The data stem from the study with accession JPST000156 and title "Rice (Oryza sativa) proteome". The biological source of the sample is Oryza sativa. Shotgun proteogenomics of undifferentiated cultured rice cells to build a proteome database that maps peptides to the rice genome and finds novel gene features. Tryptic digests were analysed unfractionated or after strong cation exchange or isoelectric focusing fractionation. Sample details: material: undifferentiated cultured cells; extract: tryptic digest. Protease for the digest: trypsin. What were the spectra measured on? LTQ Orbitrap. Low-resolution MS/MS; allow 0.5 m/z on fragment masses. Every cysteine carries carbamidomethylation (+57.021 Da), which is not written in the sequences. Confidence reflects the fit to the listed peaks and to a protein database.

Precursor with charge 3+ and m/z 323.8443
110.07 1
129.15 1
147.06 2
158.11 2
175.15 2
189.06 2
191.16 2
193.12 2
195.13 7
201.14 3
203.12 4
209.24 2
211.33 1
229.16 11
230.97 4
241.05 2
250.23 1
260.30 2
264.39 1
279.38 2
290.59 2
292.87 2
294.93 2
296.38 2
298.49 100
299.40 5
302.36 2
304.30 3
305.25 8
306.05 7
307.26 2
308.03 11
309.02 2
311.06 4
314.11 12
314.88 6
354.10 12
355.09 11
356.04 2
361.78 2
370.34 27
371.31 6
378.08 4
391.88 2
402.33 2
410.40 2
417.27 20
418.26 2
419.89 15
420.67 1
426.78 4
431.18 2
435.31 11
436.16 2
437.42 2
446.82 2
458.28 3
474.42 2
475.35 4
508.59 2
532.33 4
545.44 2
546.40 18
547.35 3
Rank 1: MVINHLDK
Match confidence: firm
Modifications: none
Molecular formula: C42H72N12O12S
Calculated mass: 968.5113 Da
Error: -0.3 ppm
Matched intensity: 42%
Cleavages seen: 5 of 7
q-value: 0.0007
Stretches of unproven order: L6-K8
Fragment annotation: y(5)^2 (314.11) | y(6)^2 (370.34) | y(7)^2 (419.89) | b(2) (230.97) | b(4) (458.28) | b(5)^2 (298.49) | a(2) (203.12)